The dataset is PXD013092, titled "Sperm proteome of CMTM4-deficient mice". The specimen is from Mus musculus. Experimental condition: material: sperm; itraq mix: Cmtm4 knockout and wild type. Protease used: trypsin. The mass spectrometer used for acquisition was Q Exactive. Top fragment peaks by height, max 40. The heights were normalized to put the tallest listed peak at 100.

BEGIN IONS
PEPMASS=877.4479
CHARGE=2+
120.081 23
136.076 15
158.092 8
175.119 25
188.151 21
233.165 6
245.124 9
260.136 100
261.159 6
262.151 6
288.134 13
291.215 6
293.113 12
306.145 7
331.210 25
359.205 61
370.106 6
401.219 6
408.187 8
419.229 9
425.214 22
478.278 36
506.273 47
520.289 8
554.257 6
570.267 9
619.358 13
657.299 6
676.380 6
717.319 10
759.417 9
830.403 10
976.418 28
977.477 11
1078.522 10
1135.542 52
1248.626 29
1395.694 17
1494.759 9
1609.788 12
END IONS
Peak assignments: {"y1": 175.119, "y2": 262.151, "y3": 425.214, "y4": 554.257, "y5": 717.319, "y6": 830.403, "y7": 977.477, "y8": 1078.522, "y9": 1135.542, "y10": 1248.626, "y11": 1395.694, "y12": 1494.759, "b1": 260.136, "b2": 359.205, "b3": 506.273, "b4": 619.358, "b5": 676.380, "y1-NH3": 158.092, "y2-NH3": 245.124, "y3-NH3": 408.187, "b6-H2O": 759.417, "a2": 331.210, "a3": 478.278, "internal FL-CO": 233.165, "internal FL": 261.159, "internal GTF-H2O": 288.134, "internal YE": 293.113, "internal GTF": 306.145, "internal FLGT": 419.229, "immonium F": 120.081, "immonium Y": 136.076}
Ranking:
- (itraq4)-DVFLGTFLYEYSR (99%)
Formula: C81[13C]3H120N17[15N]O23; Calculated monoisotopic mass: 1752.8845 Da; Mass error: -1.8 ppm; Matched intensity: 86%; Cleavages seen: 12 of 12; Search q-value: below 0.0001; Organism: Mus musculus; Measured neutral mass: 1752.881 Da